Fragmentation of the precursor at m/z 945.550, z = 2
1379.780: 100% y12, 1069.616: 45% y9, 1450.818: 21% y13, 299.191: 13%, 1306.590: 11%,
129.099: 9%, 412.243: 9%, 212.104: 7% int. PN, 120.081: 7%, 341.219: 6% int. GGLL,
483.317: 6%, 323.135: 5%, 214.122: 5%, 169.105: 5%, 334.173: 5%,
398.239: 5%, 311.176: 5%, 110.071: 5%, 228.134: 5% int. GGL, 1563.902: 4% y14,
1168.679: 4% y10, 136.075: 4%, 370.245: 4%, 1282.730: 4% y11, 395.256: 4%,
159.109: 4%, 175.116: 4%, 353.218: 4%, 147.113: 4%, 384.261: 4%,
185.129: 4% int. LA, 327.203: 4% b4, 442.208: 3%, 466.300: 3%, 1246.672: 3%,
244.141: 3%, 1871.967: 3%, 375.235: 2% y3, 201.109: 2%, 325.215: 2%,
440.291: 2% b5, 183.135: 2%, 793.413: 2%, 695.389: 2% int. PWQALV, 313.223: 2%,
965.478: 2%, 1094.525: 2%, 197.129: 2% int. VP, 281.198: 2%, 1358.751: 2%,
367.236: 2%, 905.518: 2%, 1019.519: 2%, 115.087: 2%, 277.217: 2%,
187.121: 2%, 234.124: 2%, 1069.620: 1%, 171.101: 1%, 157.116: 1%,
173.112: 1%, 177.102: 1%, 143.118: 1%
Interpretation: VGGLLAPNVPWQALVSLR
Match probability: 99%
Modifications: none
Formula: C88H144N24O22
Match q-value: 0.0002
Measured neutral mass: 1889.085 Da

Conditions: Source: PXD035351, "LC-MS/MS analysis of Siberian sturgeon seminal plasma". The sample was sourced from Acipenser baerii. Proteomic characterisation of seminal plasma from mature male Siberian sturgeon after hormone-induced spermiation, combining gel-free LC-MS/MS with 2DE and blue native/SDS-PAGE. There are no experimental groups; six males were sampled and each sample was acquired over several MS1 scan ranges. Sample details: material: seminal plasma; treatment: LH-RH injection. Protease used: trypsin. These spectra were measured on Orbitrap Exploris 480.